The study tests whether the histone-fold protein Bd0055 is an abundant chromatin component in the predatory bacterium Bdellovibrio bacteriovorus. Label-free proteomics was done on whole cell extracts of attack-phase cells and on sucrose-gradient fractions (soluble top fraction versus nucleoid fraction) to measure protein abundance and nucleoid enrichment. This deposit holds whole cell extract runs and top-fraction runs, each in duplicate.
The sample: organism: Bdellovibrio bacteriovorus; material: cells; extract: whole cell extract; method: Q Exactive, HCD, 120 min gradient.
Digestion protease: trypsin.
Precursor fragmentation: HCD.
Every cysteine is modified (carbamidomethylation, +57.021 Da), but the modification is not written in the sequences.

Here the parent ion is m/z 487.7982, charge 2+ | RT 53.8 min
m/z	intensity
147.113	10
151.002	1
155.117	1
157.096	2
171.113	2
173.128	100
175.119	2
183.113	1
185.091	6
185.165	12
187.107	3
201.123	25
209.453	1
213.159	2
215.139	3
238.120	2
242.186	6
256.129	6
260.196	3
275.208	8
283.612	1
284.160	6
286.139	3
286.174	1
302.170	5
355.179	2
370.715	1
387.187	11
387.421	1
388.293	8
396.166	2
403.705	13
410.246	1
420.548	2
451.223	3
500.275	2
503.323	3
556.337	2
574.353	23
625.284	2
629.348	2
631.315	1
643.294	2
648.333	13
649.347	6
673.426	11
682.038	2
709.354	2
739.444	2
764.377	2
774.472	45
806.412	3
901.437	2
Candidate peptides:
  SITVADLKK (99%)
Modified residues: none
Formula: C43H79N11O14
Error: +1.1 ppm
Explained intensity: 71%
Backbone bonds with an ion: 7 of 8
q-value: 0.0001
Protein: Phosphate-binding protein (pstS, Q6MMH3)
Position in protein: 120-128
Order not fixed by the main ion series: S1-I2
Ions assigned:
* 147.11 = y1
* 171.11 = int VA
* 173.13 = a2
* 183.11 = b2-H2O
* 201.12 = b2
* 215.14 = int IT
* 242.19 = int LK
* 275.21 = y2
* 284.16 = b3-H2O
* 286.14 = int VAD
* 302.17 = b3
* 387.19 = int TVAD
* 388.29 = y3
* 503.32 = y4
* 574.35 = y5
* 673.43 = y6
* 774.47 = y7